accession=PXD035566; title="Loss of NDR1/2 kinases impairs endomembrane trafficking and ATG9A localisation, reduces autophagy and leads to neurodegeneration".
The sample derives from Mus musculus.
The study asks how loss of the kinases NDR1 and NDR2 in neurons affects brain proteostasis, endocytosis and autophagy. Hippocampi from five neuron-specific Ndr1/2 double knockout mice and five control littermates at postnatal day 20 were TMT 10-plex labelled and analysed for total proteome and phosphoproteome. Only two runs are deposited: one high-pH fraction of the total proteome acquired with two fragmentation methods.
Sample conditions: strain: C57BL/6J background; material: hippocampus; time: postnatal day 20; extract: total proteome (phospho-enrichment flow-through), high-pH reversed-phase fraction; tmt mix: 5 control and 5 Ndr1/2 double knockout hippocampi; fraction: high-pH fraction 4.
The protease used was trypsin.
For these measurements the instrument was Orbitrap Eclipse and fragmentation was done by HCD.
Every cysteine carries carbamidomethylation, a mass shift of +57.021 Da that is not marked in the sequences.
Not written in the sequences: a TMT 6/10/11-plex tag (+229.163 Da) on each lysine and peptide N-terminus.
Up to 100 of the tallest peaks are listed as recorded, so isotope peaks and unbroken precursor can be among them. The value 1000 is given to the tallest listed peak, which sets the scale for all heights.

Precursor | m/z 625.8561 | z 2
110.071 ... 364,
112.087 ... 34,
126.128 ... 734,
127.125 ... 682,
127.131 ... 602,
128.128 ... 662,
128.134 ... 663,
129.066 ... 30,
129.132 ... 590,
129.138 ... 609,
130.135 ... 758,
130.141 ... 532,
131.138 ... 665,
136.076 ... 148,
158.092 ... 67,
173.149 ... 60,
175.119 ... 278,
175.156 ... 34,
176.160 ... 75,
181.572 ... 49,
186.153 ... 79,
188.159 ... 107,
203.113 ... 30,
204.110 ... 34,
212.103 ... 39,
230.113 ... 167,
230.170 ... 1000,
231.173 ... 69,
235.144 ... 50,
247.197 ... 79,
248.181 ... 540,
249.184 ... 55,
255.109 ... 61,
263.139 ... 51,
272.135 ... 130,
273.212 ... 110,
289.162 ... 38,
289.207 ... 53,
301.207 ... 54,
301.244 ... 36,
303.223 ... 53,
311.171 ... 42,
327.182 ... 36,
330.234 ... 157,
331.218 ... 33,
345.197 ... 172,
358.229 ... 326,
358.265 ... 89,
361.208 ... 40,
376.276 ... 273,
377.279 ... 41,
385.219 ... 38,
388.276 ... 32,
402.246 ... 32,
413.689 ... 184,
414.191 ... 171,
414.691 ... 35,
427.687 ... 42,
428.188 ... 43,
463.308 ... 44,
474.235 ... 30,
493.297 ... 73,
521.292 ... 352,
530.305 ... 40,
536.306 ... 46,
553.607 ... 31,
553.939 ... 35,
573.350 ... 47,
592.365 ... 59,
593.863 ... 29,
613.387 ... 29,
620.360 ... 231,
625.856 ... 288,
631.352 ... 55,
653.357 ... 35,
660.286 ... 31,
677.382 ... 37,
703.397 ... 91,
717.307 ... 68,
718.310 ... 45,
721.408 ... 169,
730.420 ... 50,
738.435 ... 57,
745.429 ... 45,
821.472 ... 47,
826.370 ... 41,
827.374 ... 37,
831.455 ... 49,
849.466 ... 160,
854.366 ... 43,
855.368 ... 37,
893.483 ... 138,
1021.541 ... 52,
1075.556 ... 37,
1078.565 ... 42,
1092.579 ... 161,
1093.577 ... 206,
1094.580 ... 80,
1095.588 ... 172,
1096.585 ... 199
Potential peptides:
  QYVTQINR, 0.99
Modified residues: only the fixed ones
Calculated mass: 1249.6982 Da
Error: -0.4 ppm
Matched intensity: 67%
Backbone bonds with an ion: 7 of 7
Measured neutral mass: 1249.698 Da
Residues the ladder does not order: none
Assignments:
m/z 112.087: imm(R-NH3)
m/z 126.128: reporter ion
m/z 127.125: reporter ion
m/z 127.131: reporter ion
m/z 128.128: reporter ion
m/z 128.134: reporter ion
m/z 129.132: reporter ion
m/z 129.138: reporter ion
m/z 130.135: reporter ion
m/z 130.141: reporter ion
m/z 131.138: reporter ion
m/z 136.076: imm(Y)
m/z 158.092: y1-NH3
m/z 175.119: y1
m/z 230.170: cleaved tag
m/z 231.173: cleaved tag+i
m/z 272.135: y2-NH3
m/z 289.162: y2
m/z 330.234: a1
m/z 358.229: b1
m/z 385.219: y3-NH3
m/z 402.246: y3
m/z 493.297: a2
m/z 521.292: b2
m/z 530.305: y4
m/z 592.365: a3
m/z 620.360: b3
m/z 625.856: p^2
m/z 631.352: y5
m/z 703.397: b4-H2O
m/z 721.408: b4
m/z 730.420: y6
m/z 821.472: a5
m/z 831.455: b5-H2O
m/z 849.466: b5
m/z 893.483: y7